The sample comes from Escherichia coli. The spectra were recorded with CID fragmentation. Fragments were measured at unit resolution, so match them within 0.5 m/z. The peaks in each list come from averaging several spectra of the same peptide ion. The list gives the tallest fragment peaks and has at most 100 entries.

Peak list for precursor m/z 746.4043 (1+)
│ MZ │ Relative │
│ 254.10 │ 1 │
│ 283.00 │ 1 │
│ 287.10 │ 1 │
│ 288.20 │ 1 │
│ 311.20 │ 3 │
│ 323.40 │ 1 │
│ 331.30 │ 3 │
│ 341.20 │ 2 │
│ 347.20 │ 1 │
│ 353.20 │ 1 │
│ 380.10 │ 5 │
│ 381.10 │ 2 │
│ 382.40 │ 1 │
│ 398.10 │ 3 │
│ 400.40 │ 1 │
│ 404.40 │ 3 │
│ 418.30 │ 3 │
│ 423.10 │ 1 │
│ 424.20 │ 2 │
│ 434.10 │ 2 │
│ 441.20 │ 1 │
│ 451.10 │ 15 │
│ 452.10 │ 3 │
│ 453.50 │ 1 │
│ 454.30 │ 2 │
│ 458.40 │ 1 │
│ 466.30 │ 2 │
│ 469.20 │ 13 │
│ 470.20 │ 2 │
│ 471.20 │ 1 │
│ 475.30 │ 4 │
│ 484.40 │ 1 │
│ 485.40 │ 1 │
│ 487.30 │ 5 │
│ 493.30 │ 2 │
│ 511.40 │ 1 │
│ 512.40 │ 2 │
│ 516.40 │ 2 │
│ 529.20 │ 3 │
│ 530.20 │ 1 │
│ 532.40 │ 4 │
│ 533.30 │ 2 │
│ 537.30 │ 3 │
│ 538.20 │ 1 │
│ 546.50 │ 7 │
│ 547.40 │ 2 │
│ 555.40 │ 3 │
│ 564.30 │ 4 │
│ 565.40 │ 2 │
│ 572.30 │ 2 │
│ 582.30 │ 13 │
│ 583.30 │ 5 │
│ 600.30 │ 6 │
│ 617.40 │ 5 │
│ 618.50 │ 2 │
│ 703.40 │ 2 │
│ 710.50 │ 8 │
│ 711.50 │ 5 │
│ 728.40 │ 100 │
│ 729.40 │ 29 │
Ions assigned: 311.20 -> b4-H2O; 469.20 -> b6-H2O; 582.30 -> b7-H2O; 728.40 -> p-H2O; 470.20 -> b6-H2O+i; 583.30 -> b7-H2O+i
Assignment: EAAGSALK
Assignment confidence: firm
Mods: none | Molecular formula: C31H55N9O12 | Matched intensity: 44% | Bond coverage: 0 of 7 | From protein: Delta-aminolevulinic acid dehydratase (hemB, P0ACB2) | Location: 206-213 | Taxon: Escherichia coli